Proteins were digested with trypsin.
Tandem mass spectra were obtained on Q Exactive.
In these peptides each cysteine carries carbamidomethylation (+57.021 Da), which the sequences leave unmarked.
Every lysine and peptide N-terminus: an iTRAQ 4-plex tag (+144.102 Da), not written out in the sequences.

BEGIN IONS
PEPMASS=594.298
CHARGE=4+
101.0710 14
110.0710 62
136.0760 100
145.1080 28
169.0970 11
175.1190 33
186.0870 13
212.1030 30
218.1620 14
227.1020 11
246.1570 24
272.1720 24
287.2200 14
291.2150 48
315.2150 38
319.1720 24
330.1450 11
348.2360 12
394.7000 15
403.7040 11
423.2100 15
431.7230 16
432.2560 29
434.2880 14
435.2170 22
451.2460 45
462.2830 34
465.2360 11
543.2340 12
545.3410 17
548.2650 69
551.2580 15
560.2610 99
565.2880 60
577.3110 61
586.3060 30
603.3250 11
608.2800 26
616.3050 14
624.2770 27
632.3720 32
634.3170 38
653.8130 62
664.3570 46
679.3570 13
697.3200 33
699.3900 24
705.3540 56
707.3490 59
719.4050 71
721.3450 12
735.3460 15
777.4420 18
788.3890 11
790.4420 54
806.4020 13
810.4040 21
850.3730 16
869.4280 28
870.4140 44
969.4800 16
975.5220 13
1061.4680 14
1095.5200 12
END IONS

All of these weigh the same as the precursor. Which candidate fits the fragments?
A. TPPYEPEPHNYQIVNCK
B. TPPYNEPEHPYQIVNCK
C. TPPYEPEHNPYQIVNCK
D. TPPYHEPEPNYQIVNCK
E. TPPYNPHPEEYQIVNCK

D, peptide TPPYHEPEPNYQIVNCK. Matched fragment ions of the b and y series: 10 for A, 9 for B, 11 for C, 13 for D and 9 for E.

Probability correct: 99%
Peak labels: 101.0710 (imm(Q)); 110.0710 (imm(H)); 136.0760 (imm(Y)); 145.1080 (tag ion); 218.1620 (a1); 246.1570 (b1); 291.2150 (y1); 315.2150 (a2); 435.2170 (b6++); 451.2460 (y2); 548.2650 (b8++); 565.2880 (y3); 603.3250 (b4); 616.3050 (internal PNYQI); 624.2770 (internal PPYHE); 653.8130 (b10++); 664.3570 (y4); 735.3460 (b11++); 777.4420 (y5); 869.4280 (b6); 1095.5200 (b8)